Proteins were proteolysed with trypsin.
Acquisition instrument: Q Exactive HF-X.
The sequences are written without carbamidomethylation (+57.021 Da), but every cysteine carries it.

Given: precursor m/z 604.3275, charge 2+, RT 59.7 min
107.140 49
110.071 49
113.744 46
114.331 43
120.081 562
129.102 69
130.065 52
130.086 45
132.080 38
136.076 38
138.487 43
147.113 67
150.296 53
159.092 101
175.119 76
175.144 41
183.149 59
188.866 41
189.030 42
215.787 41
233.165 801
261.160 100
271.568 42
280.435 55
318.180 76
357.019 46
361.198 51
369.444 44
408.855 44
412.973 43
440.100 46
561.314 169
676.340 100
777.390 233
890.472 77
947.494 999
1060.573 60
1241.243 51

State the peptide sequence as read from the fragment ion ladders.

From precursor m/z 604.3275 and charge 2+, the neutral mass comes to 1206.640 Da.

Here is the y series, read from the C-terminus and starting from water plus a proton (19.018):
y1 175.119: +156.101 = R
y2 361.198: +186.079 = W
y4 561.314: +200.116 = a gap that may be L/I + S, or T + V (this step gives no order)
y5 676.340: +115.026 = D
y6 777.390: +101.050 = T
y7 890.472: +113.082 = L/I
y8 947.494: +57.022 = G
y9 1060.573: +113.079 = L/I
Subtracting the last y ion from MH+: 147.07 = F

In the b series, reading runs from the N-terminus and begins at a proton (1.007):
b2 261.160: +260.153 = a gap that may be F + L/I (this step gives no order)
b3 318.180: +57.020 = G

These singly charged ions give only part of the sequence: FLGLTD{200.116}WR. Read L as L or I.

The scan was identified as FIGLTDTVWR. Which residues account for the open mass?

The gap of 200.116 is TV, calculated 200.116.
Calculated mass 1206.640 Da; observed 1206.640 Da.

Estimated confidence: very strong, 99%
Interpreted peaks: 120.081 F immonium | 159.092 W immonium | 175.119 y1 | 233.165 a2 | 261.160 b2 | 318.180 b3 | 361.198 y2 | 561.314 y4 | 676.340 y5 | 777.390 y6 | 890.472 y7 | 947.494 y8 | 1060.573 y9